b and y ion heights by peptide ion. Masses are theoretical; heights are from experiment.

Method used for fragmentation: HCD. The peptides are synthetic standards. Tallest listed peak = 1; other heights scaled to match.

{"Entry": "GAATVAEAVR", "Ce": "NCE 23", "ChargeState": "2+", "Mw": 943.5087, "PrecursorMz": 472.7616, "mz": [129.066, 175.119, 200.103, 273.156, 274.187, 301.151, 373.214, 400.219, 408.732, 444.251, 471.256, 474.267, 545.304, 644.373, 745.420, 816.457], "h": [0.121, 0.208, 0.150, 0.039, 0.079, 0.188, 0.110, 0.183, 0.155, 0.034, 0.034, 0.285, 1.000, 0.467, 0.368, 0.101], "ann": ["b2", "y1", "b3", "y5++", "y2", "b4", "y7++", "b5", "y8++", "y9++", "b6", "y4", "y5", "y6", "y7", "y8"]}

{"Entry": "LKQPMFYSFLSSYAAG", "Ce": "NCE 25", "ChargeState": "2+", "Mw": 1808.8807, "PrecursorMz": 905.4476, "mz": [147.076, 218.114, 242.186, 370.245, 381.177, 555.241, 598.338, 628.331, 668.325, 715.363, 745.407, 796.895, 815.393, 832.413, 867.932, 902.425, 908.470, 995.502, 1065.489, 1142.570, 1255.654, 1342.686, 1429.718, 1440.650, 1592.782], "h": [0.103, 0.256, 0.435, 0.562, 0.094, 0.201, 0.064, 0.098, 0.264, 0.084, 0.431, 0.260, 0.181, 1.000, 0.552, 0.108, 0.506, 0.100, 0.090, 0.219, 0.458, 0.324, 0.202, 0.157, 0.196], "ann": ["y2", "y3", "b2", "b3", "y4", "y6", "b5", "b10++", "y7", "b12++", "b6", "b13++", "y8", "b14++", "b15++", "y9", "b7", "b8", "y10", "b9", "b10", "b11", "b12", "y13", "b13"]}

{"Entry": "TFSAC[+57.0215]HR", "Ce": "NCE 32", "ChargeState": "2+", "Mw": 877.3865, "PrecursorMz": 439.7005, "mz": [175.119, 249.123, 312.178, 315.642, 389.177, 472.209, 543.246, 630.278, 777.346], "h": [0.182, 0.091, 0.059, 0.147, 0.047, 0.111, 0.200, 1.000, 0.092], "ann": ["y1", "b2", "y2", "y5++", "y6++", "y3", "y4", "y5", "y6"]}

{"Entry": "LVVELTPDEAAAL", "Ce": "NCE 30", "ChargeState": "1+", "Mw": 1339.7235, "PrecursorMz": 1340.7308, "mz": [132.102, 203.139, 213.160, 274.176, 312.228, 345.213, 441.271, 474.256, 554.355, 655.403, 686.336, 752.455, 787.383, 867.482, 996.525, 1067.562, 1138.599], "h": [0.009, 0.017, 0.374, 0.019, 0.268, 0.014, 0.693, 0.021, 0.311, 0.392, 1.000, 0.018, 0.191, 0.019, 0.032, 0.047, 0.037], "ann": ["y1", "y2", "b2", "y3", "b3", "y4", "b4", "y5", "b5", "b6", "y7", "b7", "y8", "b8", "b9", "b10", "b11"]}